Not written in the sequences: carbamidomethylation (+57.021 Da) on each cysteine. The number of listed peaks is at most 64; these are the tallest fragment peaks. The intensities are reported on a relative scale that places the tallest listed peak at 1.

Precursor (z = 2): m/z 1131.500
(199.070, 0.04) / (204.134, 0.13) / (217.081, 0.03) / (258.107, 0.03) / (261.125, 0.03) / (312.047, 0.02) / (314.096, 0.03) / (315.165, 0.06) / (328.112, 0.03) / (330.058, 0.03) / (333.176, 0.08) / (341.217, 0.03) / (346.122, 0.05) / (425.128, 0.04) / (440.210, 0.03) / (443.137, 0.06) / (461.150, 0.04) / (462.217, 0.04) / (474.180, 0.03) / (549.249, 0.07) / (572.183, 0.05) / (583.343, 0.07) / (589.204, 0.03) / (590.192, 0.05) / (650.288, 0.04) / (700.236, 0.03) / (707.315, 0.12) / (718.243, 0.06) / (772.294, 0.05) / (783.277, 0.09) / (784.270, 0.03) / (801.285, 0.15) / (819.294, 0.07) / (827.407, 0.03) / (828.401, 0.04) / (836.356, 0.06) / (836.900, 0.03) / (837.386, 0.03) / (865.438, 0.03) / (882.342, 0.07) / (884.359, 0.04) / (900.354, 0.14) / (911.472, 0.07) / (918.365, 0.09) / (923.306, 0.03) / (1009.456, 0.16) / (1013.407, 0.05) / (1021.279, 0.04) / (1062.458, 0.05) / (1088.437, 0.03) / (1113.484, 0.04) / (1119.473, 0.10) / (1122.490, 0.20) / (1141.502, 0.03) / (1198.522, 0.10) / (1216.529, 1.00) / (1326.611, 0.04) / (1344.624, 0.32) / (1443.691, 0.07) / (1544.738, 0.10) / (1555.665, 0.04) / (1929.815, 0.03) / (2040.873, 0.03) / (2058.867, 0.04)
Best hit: EDSEEQTVKPGPEEGTSEEGK
Assignment confidence: 0.99
Monoisotopic mass: 2260.9819 Da; Explained intensity: 78%; Bonds covered: 15 of 20; Measured neutral mass: 2260.985 Da; Stretches of unproven order: E1-D2, S3-E4, P12-E13, G15-T16, G20-K21
Peak identities:
204.134 y2
217.081 a2
258.107 EQ internal
314.096 b3-H2O
315.165 y3-H2O
328.112 SEE-H2O internal
333.176 y3
346.122 SEE internal
443.137 b4-H2O
461.150 b4
462.217 y4
474.180 SEEQ internal
549.249 y5
572.183 b5-H2O
590.192 b5
700.236 b6-H2O
707.315 y7
718.243 b6
801.285 b7-H2O
819.294 b7
836.356 y8
836.900 y16^2
900.354 b8-H2O
918.365 b8
1009.456 y19^2
1062.458 y10
1119.473 y11
1122.490 parent-H2O^2
1198.522 y12-H2O
1216.529 y12
1326.611 y13-H2O
1344.624 y13
1443.691 y14
1544.738 y15
1555.665 b14
1929.815 b18
2058.867 b19

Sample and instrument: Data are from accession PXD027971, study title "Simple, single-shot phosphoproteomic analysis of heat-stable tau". Species listed for the study: Macaca mulatta and Rattus norvegicus. Heat-stable (boiled, high salt, beta-mercaptoethanol) brain lysate; DTT or TCEP reduction, iodoacetamide alkylation, trypsin digestion, C18 desalting; total or TiO2-enriched phosphopeptides; nanoAcquity C18 140 min gradient, Q Exactive Plus, top-20 DDA HCD. Digestion protease: trypsin.